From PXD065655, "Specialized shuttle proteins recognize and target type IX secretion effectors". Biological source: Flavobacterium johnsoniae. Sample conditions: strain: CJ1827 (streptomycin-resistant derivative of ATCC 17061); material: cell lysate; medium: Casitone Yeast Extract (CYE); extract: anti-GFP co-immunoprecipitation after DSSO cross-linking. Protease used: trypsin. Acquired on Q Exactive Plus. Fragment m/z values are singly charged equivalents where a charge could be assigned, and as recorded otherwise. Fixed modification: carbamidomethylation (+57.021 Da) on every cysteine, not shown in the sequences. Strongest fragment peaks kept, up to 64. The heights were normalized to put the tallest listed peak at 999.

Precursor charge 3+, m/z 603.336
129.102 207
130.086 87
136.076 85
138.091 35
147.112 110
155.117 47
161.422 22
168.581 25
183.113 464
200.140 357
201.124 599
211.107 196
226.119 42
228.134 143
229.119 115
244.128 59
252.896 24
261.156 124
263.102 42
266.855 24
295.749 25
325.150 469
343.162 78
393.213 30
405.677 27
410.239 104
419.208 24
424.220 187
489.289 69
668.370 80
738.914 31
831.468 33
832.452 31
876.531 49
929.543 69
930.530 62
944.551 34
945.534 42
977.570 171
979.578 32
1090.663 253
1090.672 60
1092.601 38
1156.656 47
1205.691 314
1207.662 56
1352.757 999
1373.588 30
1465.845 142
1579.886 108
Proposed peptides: unassigned